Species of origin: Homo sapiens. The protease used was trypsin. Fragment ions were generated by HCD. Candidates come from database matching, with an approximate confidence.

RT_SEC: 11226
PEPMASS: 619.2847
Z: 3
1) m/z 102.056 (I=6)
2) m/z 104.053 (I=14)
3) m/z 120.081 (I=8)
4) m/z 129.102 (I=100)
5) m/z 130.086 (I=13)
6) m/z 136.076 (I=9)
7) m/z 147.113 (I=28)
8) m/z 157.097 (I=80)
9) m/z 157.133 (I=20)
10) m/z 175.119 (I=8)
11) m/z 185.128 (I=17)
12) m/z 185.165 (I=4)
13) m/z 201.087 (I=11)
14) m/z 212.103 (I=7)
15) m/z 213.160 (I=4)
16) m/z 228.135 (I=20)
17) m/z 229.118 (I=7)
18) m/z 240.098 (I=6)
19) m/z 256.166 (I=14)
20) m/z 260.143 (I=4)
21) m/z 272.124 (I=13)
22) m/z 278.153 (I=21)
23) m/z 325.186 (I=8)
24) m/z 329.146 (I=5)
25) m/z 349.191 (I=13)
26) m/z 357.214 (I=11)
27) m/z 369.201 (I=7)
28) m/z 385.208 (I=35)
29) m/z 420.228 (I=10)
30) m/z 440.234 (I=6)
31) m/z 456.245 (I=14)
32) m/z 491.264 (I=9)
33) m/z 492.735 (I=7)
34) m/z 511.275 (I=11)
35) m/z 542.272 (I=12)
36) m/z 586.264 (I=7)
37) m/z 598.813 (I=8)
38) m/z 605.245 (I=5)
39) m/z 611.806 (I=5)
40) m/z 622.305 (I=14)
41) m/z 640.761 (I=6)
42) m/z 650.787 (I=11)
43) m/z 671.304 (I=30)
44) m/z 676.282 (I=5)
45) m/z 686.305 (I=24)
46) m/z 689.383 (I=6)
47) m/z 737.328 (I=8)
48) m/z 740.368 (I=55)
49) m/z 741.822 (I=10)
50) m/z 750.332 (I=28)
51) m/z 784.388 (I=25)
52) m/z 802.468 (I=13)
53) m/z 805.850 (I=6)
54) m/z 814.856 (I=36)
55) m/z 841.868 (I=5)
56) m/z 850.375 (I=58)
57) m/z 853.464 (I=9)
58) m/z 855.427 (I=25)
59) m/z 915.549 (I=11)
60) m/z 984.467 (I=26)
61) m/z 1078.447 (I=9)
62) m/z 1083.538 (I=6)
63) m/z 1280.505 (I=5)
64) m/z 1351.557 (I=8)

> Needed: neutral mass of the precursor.
1854.832 Da [(m/z − 1.00728) × 3].

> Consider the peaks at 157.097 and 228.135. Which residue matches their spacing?
The distance between the peaks is 71.038, which fits the residue mass of alanine (A), 71.037.

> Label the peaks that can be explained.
{"102.06": "imm. E", "104.05": "imm. M", "129.10": "a1", "130.09": "y1-NH3", "136.08": "imm. Y", "147.11": "y1", "157.10": "b1", "201.09": "int(AE)", "228.14": "b2", "260.14": "y2-H2O", "278.15": "y2", "329.15": "int(AEQ)", "349.19": "y3", "420.23": "y4", "491.26": "y5", "586.26": "y10^2+", "622.31": "y6", "650.79": "y11^2+", "686.31": "y12^2+", "737.33": "y7", "741.82": "y13-NH3^2+", "750.33": "y13^2+", "805.85": "y14-H2O^2+", "814.86": "y14^2+", "841.87": "y15-NH3^2+", "850.38": "y15^2+"}

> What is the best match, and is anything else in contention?
[+43.0058]-LAEQAERYDDMAAAMK (99%)

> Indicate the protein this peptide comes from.
14-3-3 protein gamma (YWHAG, P61981), residues 13 to 28 (not unique: other genes encoding it, 1).

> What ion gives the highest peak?
m/z 129.102 is identified as a1, representing the first residue (L), charge 1+, minus CO.